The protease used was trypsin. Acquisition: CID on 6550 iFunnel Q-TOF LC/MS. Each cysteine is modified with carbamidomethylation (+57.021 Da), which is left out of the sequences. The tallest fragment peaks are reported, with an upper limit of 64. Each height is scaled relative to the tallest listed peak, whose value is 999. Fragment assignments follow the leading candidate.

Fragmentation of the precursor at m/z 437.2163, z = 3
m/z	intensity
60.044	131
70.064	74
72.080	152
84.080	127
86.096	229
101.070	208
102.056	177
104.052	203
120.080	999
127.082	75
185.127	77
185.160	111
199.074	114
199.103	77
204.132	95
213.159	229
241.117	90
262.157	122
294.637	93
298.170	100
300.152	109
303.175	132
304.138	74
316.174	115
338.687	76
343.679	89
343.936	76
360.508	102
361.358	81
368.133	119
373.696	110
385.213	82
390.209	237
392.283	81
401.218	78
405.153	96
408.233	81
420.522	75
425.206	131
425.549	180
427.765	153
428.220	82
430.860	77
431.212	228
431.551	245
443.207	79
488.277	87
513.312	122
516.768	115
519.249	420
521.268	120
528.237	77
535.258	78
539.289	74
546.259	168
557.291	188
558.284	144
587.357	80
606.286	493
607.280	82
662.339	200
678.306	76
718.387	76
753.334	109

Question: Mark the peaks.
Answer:
303.175: y2 +QR
390.209: y3 +S
519.249: y4 +E
606.286: y5 +S
557.291: b5
294.637: y5-H2O++
425.206: y7-NH3++
241.117: b2-NH3
539.289: b5-H2O
343.679: b6-H2O++
102.056: a1
431.212: p-H2O+++
300.152: internal ADL
60.044: S immonium
84.080: K-NH3 immonium
86.096: L/I immonium
101.070: Q immonium
120.080: F immonium
431.551: p-H2O+++ isotope

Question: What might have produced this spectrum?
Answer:
1) EKADLFSESQR | high, 95%